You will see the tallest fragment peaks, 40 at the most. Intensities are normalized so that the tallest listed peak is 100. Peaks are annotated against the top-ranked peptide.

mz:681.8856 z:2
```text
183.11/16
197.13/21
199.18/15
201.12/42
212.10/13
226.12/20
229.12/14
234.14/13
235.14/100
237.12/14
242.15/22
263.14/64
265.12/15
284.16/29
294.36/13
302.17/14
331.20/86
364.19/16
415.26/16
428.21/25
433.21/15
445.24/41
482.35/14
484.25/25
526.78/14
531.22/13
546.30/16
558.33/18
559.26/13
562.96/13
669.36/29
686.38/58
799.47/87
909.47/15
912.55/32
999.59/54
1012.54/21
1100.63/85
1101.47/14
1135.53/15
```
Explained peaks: 234.14 y2 | 331.20 y3 | 445.24 y4 | 558.33 y5 | 686.38 y6 | 799.47 y7 | 912.55 y8 | 999.59 y9 | 1100.63 y10 | 263.14 b2 | 364.19 b3 | 428.21 y4-NH3 | 669.36 y6-NH3 | 433.21 b4-H2O | 546.30 b5-H2O | 235.14 a2 | 183.11 SL-H2O internal | 201.12 SL internal | 212.10 NP internal | 237.12 YT-CO internal | 242.15 IQ internal | 265.12 YT internal | 284.16 TSL-H2O internal | 302.17 TSL internal | 415.26 TSLI internal
Best candidate: VYTSLIQLNPSK
Posterior probability: 0.99
Matched intensity: 79%; Bonds covered: 9 of 11; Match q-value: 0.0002; Protein's organism: Chlorobaculum tepidum; Neutral mass: 1361.757 Da; Stretches of unproven order: V1-Y2, S11-K12

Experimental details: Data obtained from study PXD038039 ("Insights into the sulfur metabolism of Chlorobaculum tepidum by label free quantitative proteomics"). The specimen is from Chlorobaculum tepidum TLS. The sample: material: extracellular sulfur globules; time: 40 hours post incubation. For digestion, trypsin was used. Fragmented using HCD.